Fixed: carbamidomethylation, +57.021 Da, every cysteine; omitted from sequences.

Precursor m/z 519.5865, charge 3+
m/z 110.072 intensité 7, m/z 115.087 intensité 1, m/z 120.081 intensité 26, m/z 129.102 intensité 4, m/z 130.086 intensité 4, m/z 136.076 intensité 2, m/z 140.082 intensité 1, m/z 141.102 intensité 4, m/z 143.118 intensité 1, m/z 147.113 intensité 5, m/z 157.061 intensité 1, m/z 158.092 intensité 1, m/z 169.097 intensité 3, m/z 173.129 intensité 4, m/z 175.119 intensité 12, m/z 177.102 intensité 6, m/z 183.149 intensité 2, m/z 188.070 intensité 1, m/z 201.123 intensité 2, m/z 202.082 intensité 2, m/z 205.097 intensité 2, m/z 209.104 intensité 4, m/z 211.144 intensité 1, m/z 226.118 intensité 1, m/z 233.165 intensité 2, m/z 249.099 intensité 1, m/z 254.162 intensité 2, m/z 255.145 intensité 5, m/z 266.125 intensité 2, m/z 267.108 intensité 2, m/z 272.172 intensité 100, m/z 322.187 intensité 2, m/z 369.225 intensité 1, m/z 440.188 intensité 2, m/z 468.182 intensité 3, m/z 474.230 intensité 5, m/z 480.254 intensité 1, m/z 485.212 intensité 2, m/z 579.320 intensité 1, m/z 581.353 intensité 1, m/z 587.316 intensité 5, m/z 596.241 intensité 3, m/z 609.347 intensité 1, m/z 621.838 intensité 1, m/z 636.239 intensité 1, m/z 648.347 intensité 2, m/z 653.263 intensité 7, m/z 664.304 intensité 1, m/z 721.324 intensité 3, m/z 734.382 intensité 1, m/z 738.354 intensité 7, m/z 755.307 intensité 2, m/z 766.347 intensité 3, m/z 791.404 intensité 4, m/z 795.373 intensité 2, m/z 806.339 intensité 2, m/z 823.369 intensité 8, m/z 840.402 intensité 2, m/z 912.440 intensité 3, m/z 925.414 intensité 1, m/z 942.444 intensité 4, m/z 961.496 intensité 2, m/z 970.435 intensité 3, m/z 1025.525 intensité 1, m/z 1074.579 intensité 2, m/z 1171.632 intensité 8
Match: SNEHQGIGFLSDPR
Confidence: secure
Modifications: none
Molecular formula: C66H101N21O23
Calculated monoisotopic mass: 1555.7379 Da
Error: -0.2 ppm
Share of listed intensity explained: 75%
Bonds covered: 10 of 13
Neutral mass: 1555.738 Da
Fragment ions: 175.12 (y1) | 272.17 (y2) | 474.23 (y4) | 587.32 (y5) | 734.38 (y6) | 791.40 (y7) | 202.08 (b2) | 468.18 (b4) | 596.24 (b5) | 653.26 (b6) | 766.35 (b7) | 823.37 (b8) | 970.44 (b9) | 158.09 (y1-NH3) | 254.16 (y2-H2O) | 255.15 (y2-NH3) | 636.24 (b6-NH3) | 806.34 (b8-NH3) | 440.19 (a4) | 738.35 (a7) | 795.37 (a8) | 942.44 (a9) | 173.13 (int. LS-CO) | 177.10 (int. GF-CO) | 201.12 (int. LS) | 205.10 (int. GF) | 249.10 (int. EH-H2O) | 266.13 (int. HQ) | 267.11 (int. EH) | 110.07 (imm. H) | 120.08 (imm. F)

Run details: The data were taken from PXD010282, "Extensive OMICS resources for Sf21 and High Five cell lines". Species in the dataset: Spodoptera frugiperda and Trichoplusia ni. Conditions of this sample: strain: Sf21; material: cells; extract: tryptic peptides, high pH reversed-phase prefractionated; method: MaxQuant Andromeda peak list, HCD FTMS. Digestion enzyme: trypsin. Note that fragments of known charge are reported as if singly charged.